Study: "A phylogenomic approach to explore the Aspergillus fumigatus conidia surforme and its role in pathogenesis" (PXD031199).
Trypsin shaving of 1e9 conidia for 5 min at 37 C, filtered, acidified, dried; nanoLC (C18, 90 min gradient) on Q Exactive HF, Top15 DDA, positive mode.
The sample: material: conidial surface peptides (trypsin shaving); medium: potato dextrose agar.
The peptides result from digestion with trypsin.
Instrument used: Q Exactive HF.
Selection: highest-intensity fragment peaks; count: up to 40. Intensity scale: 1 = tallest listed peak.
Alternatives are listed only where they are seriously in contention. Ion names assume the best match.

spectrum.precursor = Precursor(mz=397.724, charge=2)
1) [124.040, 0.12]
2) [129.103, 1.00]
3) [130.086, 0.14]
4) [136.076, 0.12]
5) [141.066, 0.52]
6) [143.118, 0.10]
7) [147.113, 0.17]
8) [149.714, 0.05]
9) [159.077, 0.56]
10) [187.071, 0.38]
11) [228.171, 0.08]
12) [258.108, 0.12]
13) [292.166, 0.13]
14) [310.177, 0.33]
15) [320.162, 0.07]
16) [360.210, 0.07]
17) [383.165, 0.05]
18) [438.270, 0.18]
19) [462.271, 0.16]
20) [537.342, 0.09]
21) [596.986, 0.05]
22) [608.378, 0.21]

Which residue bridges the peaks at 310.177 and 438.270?
With a residue mass of 128.095, lysine (K) matches the gap of 128.093.

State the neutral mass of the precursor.
By the relation M = (m/z − 1.00728) × 2, M is 793.433 Da.

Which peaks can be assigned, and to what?
147.113 (y1 +K), 310.177 (y2 +Y), 438.270 (y3 +K), 537.342 (y4 +V), 608.378 (y5 +A), 187.071 (b2 +GE), 258.108 (b3 +A), 129.103 (y1-H2O), 130.086 (y1-NH3), 292.166 (y2-H2O), 360.210 (y6-H2O++), 159.077 (a2), 228.171 (internal VK), 462.271 (internal AVKY), 136.076 (Y immonium)

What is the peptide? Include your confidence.
GEAVKYK (99%)

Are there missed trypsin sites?
The chain stayed uncut after K5, which makes 1.